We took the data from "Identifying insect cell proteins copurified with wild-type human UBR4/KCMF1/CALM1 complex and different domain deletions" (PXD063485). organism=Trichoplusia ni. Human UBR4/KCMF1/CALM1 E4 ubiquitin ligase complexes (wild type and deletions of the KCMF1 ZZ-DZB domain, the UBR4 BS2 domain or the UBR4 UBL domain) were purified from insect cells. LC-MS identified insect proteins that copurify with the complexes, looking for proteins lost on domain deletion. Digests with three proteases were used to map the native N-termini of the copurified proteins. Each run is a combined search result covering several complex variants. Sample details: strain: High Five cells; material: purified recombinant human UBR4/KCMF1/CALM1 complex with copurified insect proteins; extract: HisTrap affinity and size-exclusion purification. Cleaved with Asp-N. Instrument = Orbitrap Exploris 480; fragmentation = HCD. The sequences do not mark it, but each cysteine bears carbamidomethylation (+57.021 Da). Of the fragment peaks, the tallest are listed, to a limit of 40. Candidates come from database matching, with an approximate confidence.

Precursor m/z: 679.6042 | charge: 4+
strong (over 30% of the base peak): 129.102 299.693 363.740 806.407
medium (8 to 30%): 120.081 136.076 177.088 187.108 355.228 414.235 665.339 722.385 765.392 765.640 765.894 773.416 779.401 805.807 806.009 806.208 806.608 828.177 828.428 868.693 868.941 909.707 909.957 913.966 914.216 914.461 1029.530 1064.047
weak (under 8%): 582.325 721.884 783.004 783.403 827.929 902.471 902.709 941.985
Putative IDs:
- DVKAPAMGAKSLCIPFQQPRELTAS, probability 90%
Modifications: only the fixed ones; Chemical formula: C118H195N33O36S2; Calculated monoisotopic mass: 2714.3884 Da; Intensity explained: 18%; Bond coverage: 7 of 24; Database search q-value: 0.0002; Stretches of unproven order: D1-A4, P5-A6, M7-C13, P15-F16, P19-T23, A24-S25
Ions assigned: 177.09 -> y2 | 773.42 -> y7 | 1029.53 -> y9 | 414.24 -> b4 | 582.33 -> b6 | 665.34 -> b13(2+) | 721.88 -> b14(2+) | 187.11 -> a2 | 120.08 -> imm. F | 722.39 -> b14(2+) iso1